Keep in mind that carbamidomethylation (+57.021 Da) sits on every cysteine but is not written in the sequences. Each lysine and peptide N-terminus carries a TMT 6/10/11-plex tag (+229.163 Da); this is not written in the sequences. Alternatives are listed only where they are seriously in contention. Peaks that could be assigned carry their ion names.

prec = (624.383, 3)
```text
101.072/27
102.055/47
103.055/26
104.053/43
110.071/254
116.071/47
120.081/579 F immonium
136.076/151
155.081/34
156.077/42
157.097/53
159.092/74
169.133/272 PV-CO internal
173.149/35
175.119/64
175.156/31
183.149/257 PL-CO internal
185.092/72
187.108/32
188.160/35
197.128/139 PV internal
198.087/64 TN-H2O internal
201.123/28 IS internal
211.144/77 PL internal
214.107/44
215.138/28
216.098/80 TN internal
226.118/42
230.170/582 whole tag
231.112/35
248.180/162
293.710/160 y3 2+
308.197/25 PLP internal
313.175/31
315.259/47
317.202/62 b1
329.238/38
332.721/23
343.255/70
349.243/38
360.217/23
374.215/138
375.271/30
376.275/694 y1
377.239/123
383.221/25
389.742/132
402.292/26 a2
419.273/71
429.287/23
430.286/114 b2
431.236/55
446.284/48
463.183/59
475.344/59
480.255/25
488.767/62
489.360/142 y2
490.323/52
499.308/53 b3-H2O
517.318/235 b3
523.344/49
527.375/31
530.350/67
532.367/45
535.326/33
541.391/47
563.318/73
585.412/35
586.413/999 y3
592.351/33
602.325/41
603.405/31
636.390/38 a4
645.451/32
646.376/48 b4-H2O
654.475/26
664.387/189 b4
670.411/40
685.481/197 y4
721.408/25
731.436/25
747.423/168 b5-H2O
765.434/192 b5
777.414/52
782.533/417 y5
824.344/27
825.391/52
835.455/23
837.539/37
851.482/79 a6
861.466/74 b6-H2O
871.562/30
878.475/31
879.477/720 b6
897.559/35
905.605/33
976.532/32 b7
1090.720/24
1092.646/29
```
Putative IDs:
1) SISFTNPLPVPLK [almost certain]
Modifications: only the fixed ones | Chemical formula: C83[13C]8H149N17[15N]2O22 | Theoretical neutral mass: 1870.1334 Da | Bonds covered: 12 of 12 | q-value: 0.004 | Measured neutral mass: 1870.127 Da | Termini: one end was not made by the enzyme

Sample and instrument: Sample: Oreochromis niloticus niloticus. The sample: fraction: 10. The sample was digested using trypsin. Instrument = Q Exactive; fragmentation = HCD.